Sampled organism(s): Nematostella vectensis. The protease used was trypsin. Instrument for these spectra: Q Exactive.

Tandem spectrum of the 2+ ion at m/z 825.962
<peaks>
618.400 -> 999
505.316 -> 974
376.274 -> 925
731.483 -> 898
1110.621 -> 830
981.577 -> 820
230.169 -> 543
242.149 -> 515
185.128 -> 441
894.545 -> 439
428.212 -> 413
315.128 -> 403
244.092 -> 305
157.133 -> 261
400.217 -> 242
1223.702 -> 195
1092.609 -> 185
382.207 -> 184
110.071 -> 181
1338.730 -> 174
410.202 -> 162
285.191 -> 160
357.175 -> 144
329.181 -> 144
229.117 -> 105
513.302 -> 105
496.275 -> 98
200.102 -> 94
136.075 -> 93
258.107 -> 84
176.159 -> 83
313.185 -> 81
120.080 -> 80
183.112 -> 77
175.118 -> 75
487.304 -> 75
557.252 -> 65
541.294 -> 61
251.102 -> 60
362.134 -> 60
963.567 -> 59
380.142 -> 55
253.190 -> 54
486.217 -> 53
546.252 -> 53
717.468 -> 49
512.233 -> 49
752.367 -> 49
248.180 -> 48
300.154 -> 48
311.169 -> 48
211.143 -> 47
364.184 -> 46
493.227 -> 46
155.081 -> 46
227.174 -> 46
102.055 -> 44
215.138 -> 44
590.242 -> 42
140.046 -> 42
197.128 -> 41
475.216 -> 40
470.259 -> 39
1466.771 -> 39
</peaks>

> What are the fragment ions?
m/z 376.274: y1
m/z 505.316: y2
m/z 618.400: y3
m/z 731.483: y4
m/z 894.545: y5
m/z 981.577: y6
m/z 1110.621: y7
m/z 1223.702: y8
m/z 1338.730: y9
m/z 185.128: b2
m/z 242.149: b3
m/z 313.185: b4
m/z 428.212: b5
m/z 541.294: b6
m/z 487.304: y2-H2O
m/z 963.567: y6-H2O
m/z 1092.609: y7-H2O
m/z 410.202: b5-H2O
m/z 157.133: a2
m/z 285.191: a4
m/z 400.217: a5
m/z 513.302: a6
m/z 200.102: AGA internal
m/z 227.174: LL internal
m/z 229.117: DI internal
m/z 244.092: GAD internal
m/z 251.102: SY internal
m/z 300.154: ADI internal
m/z 315.128: AGAD internal
m/z 357.175: GADI internal
m/z 362.134: ESY-H2O internal
m/z 364.184: SYL internal
m/z 380.142: ESY internal
m/z 493.227: IESY internal
m/z 102.055: imm E
m/z 136.075: imm Y
m/z 230.169: intact tag

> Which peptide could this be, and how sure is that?
LAGADIESYLLEK(tmt), probability 0.99

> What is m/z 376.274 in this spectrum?
The signal at m/z 376.274 is annotated y1: the last residue (K), charge 1+.

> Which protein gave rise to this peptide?
Uncharacterized protein (NEMVEDRAFT_v1g93924, A7RUG0), residues 254 to 266; number of other genes with the same peptide: 1.